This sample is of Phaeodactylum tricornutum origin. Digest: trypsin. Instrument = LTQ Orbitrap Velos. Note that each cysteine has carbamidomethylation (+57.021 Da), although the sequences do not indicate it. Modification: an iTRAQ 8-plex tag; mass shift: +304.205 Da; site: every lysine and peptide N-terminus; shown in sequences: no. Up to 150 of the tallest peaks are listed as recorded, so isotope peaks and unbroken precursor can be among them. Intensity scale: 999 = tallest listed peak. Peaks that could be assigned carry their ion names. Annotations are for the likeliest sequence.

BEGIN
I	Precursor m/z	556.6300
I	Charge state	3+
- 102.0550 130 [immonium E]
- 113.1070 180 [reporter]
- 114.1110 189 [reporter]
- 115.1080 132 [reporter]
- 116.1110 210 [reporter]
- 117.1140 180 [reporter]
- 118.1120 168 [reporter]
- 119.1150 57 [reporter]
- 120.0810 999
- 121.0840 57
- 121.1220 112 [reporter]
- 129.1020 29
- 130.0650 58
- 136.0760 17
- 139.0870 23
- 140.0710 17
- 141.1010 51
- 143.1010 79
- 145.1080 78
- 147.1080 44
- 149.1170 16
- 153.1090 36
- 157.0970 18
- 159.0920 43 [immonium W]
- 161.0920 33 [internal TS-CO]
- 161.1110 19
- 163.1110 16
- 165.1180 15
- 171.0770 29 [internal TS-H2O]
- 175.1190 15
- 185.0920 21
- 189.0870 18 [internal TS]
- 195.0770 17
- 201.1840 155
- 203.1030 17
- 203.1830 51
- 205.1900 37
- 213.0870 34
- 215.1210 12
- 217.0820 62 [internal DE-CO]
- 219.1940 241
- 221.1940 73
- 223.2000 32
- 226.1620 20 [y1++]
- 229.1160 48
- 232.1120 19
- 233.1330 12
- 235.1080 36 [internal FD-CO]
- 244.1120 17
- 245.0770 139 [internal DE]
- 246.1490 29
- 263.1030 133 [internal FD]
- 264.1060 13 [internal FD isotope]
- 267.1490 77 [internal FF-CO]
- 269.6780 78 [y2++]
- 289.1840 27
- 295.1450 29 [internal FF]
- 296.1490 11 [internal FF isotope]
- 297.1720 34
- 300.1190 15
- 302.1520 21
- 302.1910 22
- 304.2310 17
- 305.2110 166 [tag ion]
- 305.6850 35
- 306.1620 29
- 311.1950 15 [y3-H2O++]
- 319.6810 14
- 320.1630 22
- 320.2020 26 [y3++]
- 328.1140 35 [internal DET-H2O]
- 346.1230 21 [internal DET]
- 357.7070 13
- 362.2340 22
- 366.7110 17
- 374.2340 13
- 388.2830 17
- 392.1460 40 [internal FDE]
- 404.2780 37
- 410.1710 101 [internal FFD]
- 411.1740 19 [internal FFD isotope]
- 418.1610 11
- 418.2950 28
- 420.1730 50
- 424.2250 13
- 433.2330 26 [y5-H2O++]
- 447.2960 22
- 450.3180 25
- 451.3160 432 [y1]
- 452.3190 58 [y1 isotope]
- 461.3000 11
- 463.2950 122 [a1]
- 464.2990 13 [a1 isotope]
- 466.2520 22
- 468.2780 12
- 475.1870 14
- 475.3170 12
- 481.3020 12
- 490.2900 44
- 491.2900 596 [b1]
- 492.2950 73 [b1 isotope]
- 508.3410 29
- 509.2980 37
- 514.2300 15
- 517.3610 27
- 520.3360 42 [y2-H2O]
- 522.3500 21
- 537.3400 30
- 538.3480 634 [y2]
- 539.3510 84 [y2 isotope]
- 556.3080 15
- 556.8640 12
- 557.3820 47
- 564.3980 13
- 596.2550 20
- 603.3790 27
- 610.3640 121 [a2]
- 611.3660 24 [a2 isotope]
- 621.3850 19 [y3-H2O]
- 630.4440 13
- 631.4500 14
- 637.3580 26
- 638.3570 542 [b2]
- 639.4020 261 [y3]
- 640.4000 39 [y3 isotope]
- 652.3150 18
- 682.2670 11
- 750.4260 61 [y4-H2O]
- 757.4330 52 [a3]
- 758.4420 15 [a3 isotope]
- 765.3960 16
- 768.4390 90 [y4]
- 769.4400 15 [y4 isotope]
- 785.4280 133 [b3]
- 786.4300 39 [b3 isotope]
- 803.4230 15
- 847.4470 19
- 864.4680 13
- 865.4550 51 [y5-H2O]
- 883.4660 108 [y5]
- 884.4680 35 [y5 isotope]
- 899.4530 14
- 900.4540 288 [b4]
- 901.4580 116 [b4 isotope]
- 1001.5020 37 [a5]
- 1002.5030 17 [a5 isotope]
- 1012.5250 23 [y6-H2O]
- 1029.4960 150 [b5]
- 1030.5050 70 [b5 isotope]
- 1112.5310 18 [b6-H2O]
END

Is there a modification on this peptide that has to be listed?
None.

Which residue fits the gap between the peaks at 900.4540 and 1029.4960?
The residue mass of glutamate (E) is 129.0426, which matches the gap of 129.0420.

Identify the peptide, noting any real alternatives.
WFFDETSK (confidence 99%)

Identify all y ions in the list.
y1, y2, y3, y4 and y5.

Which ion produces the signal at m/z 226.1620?
The ion y1++ gives the peak at m/z 226.1620; it corresponds to the last residue (K), charge 2+.